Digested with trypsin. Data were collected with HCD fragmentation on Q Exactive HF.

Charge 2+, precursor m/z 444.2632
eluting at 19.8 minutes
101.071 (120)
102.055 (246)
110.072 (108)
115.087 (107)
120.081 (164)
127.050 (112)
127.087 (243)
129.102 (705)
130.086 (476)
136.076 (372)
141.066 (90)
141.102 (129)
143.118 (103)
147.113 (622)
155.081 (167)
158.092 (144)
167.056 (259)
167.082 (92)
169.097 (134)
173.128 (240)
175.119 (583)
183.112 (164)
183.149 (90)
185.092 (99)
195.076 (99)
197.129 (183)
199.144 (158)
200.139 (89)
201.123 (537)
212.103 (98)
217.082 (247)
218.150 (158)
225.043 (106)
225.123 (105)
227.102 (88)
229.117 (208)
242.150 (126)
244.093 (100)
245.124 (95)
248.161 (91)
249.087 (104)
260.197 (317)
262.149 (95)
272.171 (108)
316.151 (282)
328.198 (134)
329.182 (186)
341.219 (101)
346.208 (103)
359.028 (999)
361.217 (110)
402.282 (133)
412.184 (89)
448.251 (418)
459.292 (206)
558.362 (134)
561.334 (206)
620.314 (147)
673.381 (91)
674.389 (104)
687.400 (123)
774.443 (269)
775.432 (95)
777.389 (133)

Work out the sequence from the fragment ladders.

Precursor neutral mass is 886.512 Da (m/z 444.2632, charge state 2+).

y ions, from the C-terminus, starting at water plus a proton (19.018):
y1 147.113: +128.095 = K
y2 218.150: +71.037 = A
y3 346.208: +128.058 = Q
y4 459.292: +113.084 = L/I
y5 558.362: +99.070 = V
y6 687.400: +129.038 = E
y7 774.443: +87.043 = S
What is left from the last y ion to MH+: 113.08 = L/I

Peptide match ISEVLQAK; calc. mass 886.512 Da. The steps do not tell L from I, so the letters chosen there are not shown by the ladders.

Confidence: 99%
Ions assigned: 101.071 immonium Q, 102.055 immonium E, 129.102 y1-H2O, 130.086 y1-NH3, 147.113 y1, 173.128 a2, 183.112 b2-H2O, 200.139 y2-H2O, 201.123 b2, 218.150 y2, 316.151 internal-SEV, 328.198 y3-H2O, 329.182 y3-NH3, 341.219 internal-VLQ, 346.208 y3, 459.292 y4, 558.362 y5, 687.400 y6, 774.443 y7